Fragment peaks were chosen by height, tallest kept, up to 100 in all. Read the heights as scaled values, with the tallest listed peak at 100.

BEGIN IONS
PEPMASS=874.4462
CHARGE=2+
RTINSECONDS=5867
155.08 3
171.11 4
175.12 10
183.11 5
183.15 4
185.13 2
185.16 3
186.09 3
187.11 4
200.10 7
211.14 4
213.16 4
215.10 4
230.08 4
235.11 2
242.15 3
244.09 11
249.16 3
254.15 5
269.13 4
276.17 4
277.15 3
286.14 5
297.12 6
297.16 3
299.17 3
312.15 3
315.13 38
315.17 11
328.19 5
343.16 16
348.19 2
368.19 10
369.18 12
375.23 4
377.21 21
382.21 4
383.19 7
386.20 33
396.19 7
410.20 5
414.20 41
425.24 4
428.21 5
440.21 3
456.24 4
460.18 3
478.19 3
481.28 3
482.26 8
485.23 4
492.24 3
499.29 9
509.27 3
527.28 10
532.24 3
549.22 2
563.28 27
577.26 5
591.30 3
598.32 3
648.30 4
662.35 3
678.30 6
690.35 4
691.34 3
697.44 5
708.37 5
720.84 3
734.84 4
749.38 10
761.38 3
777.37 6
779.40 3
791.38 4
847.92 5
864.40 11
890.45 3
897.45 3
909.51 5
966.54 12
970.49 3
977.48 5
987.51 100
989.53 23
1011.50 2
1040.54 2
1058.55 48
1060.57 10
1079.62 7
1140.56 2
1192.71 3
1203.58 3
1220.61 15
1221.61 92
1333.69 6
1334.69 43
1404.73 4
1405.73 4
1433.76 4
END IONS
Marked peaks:
175.12 y1
276.17 y2
377.21 y3
492.24 y4
563.28 y5
678.30 y6
777.37 y7
890.45 y8
987.51 y9
1058.55 y10
1221.61 y11
1334.69 y12
1433.76 y13
200.10 b3
315.13 b4
414.20 b5
527.28 b6
690.35 b7
761.38 b8
970.49 y9-NH3
1040.54 y10-H2O
297.12 b4-H2O
396.19 b5-H2O
509.27 b6-H2O
386.20 a5
499.29 a6
662.35 a7
183.15 int. PL-CO
185.16 int. VI-CO
187.11 int. DV-CO
211.14 int. PL
213.16 int. VI
215.10 int. DV
235.11 int. YA
244.09 int. GAD
249.16 int. IY-CO
277.15 int. IY
286.14 int. ADV
328.19 int. DVI
343.16 int. GADV
348.19 int. IYA
425.24 int. PLVD
Best match: AGADVIYAPLVDADTTR
ID confidence: 99%
Modified residues: none; Chemical formula: C76H122N20O27; Monoisotopic mass: 1746.8788 Da; Precursor mass error: -0.6 ppm; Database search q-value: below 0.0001; Species: Ruegeria pomeroyi; Residues the ladder does not order: A1-A3

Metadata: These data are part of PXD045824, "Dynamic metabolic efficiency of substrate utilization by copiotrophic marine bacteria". Species listed for the study: Alteromonas macleodii and Ruegeria pomeroyi DSS-3. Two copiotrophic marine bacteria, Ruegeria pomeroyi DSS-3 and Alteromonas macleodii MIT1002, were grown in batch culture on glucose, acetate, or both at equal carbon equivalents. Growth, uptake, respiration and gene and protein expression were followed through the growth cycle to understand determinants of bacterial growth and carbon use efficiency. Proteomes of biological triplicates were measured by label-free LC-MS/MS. Recorded for this sample: strain: DSS-3; material: cells; medium: acetate. Proteins were digested with trypsin. Which instrument? Orbitrap Fusion.